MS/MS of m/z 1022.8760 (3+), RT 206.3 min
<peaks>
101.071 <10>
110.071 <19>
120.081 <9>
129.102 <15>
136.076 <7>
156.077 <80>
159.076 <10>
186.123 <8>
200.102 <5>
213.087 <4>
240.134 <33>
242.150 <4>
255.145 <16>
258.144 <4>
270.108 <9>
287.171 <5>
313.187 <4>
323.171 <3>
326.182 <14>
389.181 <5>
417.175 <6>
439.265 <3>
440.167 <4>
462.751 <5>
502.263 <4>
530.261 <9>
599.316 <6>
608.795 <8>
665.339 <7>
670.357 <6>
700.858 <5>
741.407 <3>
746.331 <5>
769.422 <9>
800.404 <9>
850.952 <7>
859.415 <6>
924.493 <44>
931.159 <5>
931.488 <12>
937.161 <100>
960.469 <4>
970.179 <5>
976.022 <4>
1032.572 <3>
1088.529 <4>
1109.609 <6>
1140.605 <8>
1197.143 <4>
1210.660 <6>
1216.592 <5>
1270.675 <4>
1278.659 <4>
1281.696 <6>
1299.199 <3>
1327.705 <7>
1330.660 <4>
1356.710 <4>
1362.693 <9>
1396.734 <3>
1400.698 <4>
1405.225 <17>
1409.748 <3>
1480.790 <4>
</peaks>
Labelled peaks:
937.16 y26+++
156.08 y1
924.49 y8
240.13 b3-H2O
110.07 imm. H
1405.23 y26++
255.15 y2
326.18 y3
101.07 imm. Q
159.08 b2
530.26 int PDGFL
1362.69 b26-NH3++
120.08 imm. F
270.11 int PDG
186.12 int GK
1140.61 y21++
136.08 imm. Y
417.18 int PDGF
670.36 int PPQYIA
599.32 int PPQYI
1210.66 y11
1281.70 y12
1109.61 y10
970.18 y27+++
287.17 int TGK
462.75 y8++
389.18 int PQY
200.10 int AQ
258.14 b3
976.02 y18++
1356.71 y25++
1197.14 y22++
1270.68 y23++
242.15 int QL
213.09 int PD
502.26 int PQYI
1480.79 y14
313.19 int QLA
439.27 y4
1032.57 y19++
323.17 int PPQ
1299.20 y24++
1409.75 y13
ID: ASVPDGFLSELTQQLAQATGKPPQYIAVH, almost certain, 99%
Precursor error: +7.8 ppm | Organism: Homo sapiens | Measured neutral mass: 3065.606 Da

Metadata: The sample originates from Homo sapiens. Sample details: material: prostate tissue (FFPE radical prostatectomy); extract: whole cell protein extract, SAX fractionated; method: Super-SILAC spike-in reference, Q Exactive. Fragmentation method: HCD.